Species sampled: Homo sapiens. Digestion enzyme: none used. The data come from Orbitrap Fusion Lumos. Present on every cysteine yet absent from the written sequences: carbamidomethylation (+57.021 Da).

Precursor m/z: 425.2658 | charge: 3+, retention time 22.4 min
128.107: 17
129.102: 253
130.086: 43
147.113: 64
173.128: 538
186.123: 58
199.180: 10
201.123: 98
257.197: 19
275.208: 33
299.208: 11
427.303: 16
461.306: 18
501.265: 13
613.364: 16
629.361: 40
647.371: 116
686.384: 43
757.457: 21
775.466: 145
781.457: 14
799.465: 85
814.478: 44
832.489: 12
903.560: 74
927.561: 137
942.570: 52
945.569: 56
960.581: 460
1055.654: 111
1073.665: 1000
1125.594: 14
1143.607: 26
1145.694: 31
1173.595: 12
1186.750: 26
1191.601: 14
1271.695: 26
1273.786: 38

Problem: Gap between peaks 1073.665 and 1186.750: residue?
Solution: Difference 113.085, in line with leucine or isoleucine (L/I) (residue mass 113.084).

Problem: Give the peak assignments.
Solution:
mz,ion
147.113,y1 +K
275.208,y2 +K
461.306,y4 +SV
647.371,y6 +GE
775.466,y7 +K
903.560,y8 +K
960.581,y9 +G
1073.665,y10 +I
1186.750,y11 +I
201.123,b2 +SI
129.102,y1-H2O
130.086,y1-NH3
257.197,y2-H2O
629.361,y6-H2O
757.457,y7-H2O
942.570,y9-H2O
1055.654,y10-H2O
173.128,a2
1273.786,p
186.123,internal GK
299.208,internal IGK
427.303,internal IGKK

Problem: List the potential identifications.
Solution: SIIGKKGESVKK
Confidence in the match: 0.99

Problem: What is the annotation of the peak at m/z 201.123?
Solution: m/z 201.123 is b2: the first 2 residues (SI), charge 1+.